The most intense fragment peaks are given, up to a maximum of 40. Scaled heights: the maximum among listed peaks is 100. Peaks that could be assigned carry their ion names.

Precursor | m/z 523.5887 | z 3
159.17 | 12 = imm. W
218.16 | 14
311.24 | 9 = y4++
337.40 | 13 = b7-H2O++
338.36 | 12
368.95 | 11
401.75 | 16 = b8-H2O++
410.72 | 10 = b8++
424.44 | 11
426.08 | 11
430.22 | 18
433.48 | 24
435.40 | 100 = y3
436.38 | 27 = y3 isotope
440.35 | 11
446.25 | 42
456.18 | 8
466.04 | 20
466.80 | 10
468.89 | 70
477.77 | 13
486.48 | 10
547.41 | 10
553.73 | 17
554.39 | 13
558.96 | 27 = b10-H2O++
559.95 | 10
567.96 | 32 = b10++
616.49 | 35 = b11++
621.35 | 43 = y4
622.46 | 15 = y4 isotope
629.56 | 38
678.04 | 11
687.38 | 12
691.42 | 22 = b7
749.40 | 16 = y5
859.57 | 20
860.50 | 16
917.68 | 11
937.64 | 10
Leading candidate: SKAM(ox)TGVEQWPYR
Reliability: 0.90
Could also be: none close
Molecular formula: C69H105N19O21S; Monoisotopic mass: 1567.7453 Da; Share of listed intensity explained: 45%; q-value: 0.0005; Measured neutral mass: 1567.744 Da

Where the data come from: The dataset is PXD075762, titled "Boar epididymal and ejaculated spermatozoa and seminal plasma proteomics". This one is from Sus scrofa domesticus. Sample conditions: strain: Pietrain; material: epididymal spermatozoa; health: mature fertile; fraction: gel band 14; extract: SDS extraction, SDS-PAGE in-gel tryptic digest. The digestion used trypsin. Mass spectrometer: LTQ Orbitrap Velos. Fragmentation method: CID. Expect fragment mass errors of up to 0.5 m/z.